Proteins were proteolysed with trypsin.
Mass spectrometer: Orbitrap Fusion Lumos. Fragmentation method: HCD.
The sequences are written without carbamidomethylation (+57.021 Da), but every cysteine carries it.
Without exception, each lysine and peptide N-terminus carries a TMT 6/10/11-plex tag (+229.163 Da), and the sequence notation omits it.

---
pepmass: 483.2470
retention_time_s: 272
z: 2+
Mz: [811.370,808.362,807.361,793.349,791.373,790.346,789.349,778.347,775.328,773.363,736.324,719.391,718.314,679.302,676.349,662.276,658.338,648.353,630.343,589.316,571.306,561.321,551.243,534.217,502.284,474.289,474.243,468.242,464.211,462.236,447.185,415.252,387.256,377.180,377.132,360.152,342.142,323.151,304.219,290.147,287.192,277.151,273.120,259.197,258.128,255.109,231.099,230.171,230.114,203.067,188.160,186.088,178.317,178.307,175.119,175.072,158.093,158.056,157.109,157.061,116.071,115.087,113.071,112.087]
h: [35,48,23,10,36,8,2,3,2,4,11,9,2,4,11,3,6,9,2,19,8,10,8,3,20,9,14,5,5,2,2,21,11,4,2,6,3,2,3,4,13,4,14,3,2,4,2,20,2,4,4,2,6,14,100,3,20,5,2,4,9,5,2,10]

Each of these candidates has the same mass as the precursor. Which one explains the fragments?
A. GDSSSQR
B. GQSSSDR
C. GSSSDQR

B - GQSSSDR.

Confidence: 99%
Fragment matches: imm. R-NH3 at 112.087, SS-H2O internal at 157.061, y1-H2O at 157.109, y1-NH3 at 158.093, SS internal at 175.072, y1 at 175.119, SD internal at 203.067, intact tag at 230.171, a1 at 259.197, y2-NH3 at 273.120, b1 at 287.192, y2 at 290.147, y3-NH3 at 360.152, SSSD internal at 377.132, y3 at 377.180, a2 at 387.256, b2 at 415.252, y4-NH3 at 447.185, y4 at 464.211, precursor-H2O^2 at 474.243, a3 at 474.289, b3 at 502.284, y5-NH3 at 534.217, y5 at 551.243, a4 at 561.321, b4-H2O at 571.306, b4 at 589.316, a5 at 648.353, b5-H2O at 658.338, y6-NH3 at 662.276, b5 at 676.349, y6 at 679.302, b6-H2O at 773.363, b6 at 791.373